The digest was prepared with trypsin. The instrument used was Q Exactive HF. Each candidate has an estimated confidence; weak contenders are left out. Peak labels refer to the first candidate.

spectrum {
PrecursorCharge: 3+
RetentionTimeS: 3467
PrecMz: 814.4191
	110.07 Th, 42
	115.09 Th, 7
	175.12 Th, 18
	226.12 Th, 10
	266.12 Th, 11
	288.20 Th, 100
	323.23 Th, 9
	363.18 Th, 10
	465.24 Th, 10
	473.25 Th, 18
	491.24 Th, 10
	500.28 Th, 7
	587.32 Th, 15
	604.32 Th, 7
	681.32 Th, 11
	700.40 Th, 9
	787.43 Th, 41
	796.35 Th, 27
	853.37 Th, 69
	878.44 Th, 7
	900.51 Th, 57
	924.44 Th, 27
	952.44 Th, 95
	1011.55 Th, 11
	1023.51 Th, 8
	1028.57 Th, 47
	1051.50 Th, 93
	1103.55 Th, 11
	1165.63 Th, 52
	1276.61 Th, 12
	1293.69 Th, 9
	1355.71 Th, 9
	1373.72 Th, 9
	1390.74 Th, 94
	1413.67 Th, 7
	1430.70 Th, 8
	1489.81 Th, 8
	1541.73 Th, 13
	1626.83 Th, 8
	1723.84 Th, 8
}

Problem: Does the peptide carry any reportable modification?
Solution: Yes, this peptide carries a TMTpro tag on the N-terminus, carbamidomethylation on C1 and deamidation on N4.

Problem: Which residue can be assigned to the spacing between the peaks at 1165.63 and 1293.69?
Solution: The match is glutamine (Q): gap 128.06, residue mass 128.06.

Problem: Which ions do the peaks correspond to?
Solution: 175.12 (y1+ +R) | 288.20 (y2+ +I) | 500.28 (y4+ +PD) | 587.32 (y5+ +S) | 700.40 (y6+ +I) | 787.43 (y7+ +S) | 900.51 (y8+ +L) | 1028.57 (y9+ +Q) | 1165.63 (y10+ +H) | 1293.69 (y11+ +Q) | 1390.74 (y12+ +P) | 1489.81 (y13+ +V) | 465.24 (b1+ +[+304.2071]-C[+57.0215]) | 681.32 (b3+ +TD) | 796.35 (b4+ +N[+0.9840]) | 853.37 (b5+ +G) | 952.44 (b6+ +V) | 1051.50 (b7+ +V) | 1276.61 (b9+ +PQ) | 1413.67 (b10+ +H) | 1541.73 (b11+ +Q) | 1011.55 (y9-NH3+) | 1373.72 (y12-NH3+) | 1723.84 (b13-H2O+) | 924.44 (a6+) | 1023.51 (a7+) | 226.12 (int(PQ)) | 266.12 (int(QH)) | 363.18 (int(PQH)) | 491.24 (int(PQHQ)) | 604.32 (int(PQHQL)) | 110.07 (imm H)

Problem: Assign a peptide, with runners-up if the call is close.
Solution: [+304.2071]-C[+57.0215]TDN[+0.9840]GVVPQHQLSISPDIR
Conf.: firm
Close rivals: none

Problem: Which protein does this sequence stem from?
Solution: Adenylate cyclase type 9 (Adcy9, M0R5U4), residues 1265 to 1283.

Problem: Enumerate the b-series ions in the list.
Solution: b1, b3, b4, b5, b6, b7, b9, b10 and b11.

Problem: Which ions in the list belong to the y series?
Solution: y1, y2, y4, y5, y6, y7, y8, y9, y10, y11, y12 and y13.